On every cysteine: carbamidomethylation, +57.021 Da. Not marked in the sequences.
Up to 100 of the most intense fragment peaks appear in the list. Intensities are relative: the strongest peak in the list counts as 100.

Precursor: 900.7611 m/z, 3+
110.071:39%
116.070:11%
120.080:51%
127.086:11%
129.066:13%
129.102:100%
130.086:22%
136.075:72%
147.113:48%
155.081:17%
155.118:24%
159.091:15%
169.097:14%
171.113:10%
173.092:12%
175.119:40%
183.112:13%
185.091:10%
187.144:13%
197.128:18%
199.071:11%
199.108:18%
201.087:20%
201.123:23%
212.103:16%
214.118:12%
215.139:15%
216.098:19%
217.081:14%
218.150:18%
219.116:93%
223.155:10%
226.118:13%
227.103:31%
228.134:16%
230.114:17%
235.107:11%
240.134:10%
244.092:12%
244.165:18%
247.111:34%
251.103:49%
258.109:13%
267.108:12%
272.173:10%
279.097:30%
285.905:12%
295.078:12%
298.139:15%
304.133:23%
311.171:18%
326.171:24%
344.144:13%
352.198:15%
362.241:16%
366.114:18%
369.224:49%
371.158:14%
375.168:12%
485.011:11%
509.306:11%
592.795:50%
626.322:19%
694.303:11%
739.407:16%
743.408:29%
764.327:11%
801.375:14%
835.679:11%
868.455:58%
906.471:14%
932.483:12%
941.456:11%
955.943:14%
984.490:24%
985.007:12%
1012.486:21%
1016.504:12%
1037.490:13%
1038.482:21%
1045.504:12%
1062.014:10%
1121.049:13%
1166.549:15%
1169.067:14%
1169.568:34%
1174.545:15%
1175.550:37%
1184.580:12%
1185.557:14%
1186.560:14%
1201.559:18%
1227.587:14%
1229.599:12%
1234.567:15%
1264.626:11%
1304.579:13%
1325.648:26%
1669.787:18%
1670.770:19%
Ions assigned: {"y1 +K": 147.113, "y3 +SK": 362.241, "y4 +F": 509.306, "y6 +YA": 743.408, "y7 +Y": 906.471, "y11": 1325.648, "y14 +TNE": 1669.787, "y22 2+": 1227.587, "b2 +M(ox)V": 247.111, "b3 +G": 304.133, "b4 +A": 375.168, "y1-H2O": 129.102, "y1-NH3": 130.086, "b2-CH4SO": 183.112, "b3-CH4SO": 240.134, "b4-CH4SO": 311.171, "a2": 219.116, "int. VGA": 228.134, "int. VED": 344.144, "Imm-F": 120.080, "Imm-Y": 136.075}
Best match: M(ox)VGAVEDVTITNESGFQYYAFSKK (0.90)
Modifications: oxidation on M1
Monoisotopic mass: 2699.2789 Da
Precursor error: -6.4 ppm
Explained intensity: 32%
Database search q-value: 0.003
Observed mass: 2699.261 Da
Residues whose order the peaks leave open: M1-V2, V5-I10, T11-E13, S14-Q17, Y19-A20, S22-K23

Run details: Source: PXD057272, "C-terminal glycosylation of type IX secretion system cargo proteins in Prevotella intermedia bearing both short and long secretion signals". The material is from Prevotella intermedia ATCC 25611 = DSM 20706. Sample details: strain: ATCC 25611; medium: brain-heart infusion and tryptic soy broth with hemin, vitamin K and cysteine; time: 24 h growth. The digesting enzyme was trypsin. Measurements were performed with Orbitrap Fusion Lumos as the instrument.